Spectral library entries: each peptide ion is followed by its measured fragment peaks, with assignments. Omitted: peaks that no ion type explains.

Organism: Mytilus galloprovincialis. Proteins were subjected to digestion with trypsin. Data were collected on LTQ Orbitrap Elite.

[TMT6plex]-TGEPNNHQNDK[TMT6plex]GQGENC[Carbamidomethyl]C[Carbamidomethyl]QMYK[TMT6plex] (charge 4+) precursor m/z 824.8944
```
101.070 | 3 "immonium Q"
110.071 | 85 "immonium H"
133.043 | 10 "immonium C(cam)"
136.076 | 5 "immonium Y"
186.087 | 3 "int. GQ"
212.104 | 6 "int. PN"
230.170 | 87 "intact tag"
252.109 | 6 "int. NH"
266.125 | 4 "int. HQ"
289.097 | 6 "int. C[Carbamidomethyl]Q"
303.223 | 3 "a1"
326.147 | 5 "int. PNN"
331.218 | 8 "b1"
376.276 | 61 "y1"
388.240 | 13 "b2"
489.288 | 25 "a3"
490.243 | 5 "b7++"
517.282 | 94 "b3"
539.339 | 91 "y2"
614.335 | 6 "b4"
644.361 | 4 "int. NDK[TMT6plex]G"
670.380 | 77 "y3"
700.385 | 15 "a5"
728.378 | 48 "b5"
780.425 | 3 "y4-H2O"
781.414 | 24 "y4-NH3"
798.439 | 35 "y4"
814.425 | 34 "a6"
842.420 | 100 "b6"
941.444 | 5 "y5-NH3"
951.482 | 4 "a7"
958.472 | 27 "y5"
962.453 | 7 "b7-NH3"
979.475 | 21 "b7"
1118.505 | 9 "y6"
1232.543 | 7 "y7"
```
ID confidence: 0.99

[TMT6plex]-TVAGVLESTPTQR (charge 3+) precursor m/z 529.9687
```
102.055 | 7 "immonium E"
158.092 | 3 "y1-NH3"
175.119 | 13 "y1"
230.170 | 42 "intact tag"
270.181 | 21 "int. GVL"
286.151 | 6 "y2-NH3"
303.178 | 2 "y2"
303.223 | 2 "a1"
331.217 | 12 "b1"
387.198 | 2 "y3-NH3"
402.290 | 6 "a2"
404.226 | 6 "y3"
412.275 | 2 "b2-H2O"
430.287 | 12 "b2"
473.327 | 4 "a3"
483.266 | 2 "y4-H2O"
484.253 | 8 "y4-NH3"
501.278 | 25 "y4"
501.322 | 19 "b3"
558.344 | 100 "b4"
602.325 | 5 "y5"
629.418 | 29 "a5"
657.414 | 39 "b5"
689.358 | 22 "y6"
770.496 | 7 "b6"
800.387 | 3 "y7-H2O"
818.400 | 13 "y7"
931.483 | 3 "y8"
```
ID confidence: 0.99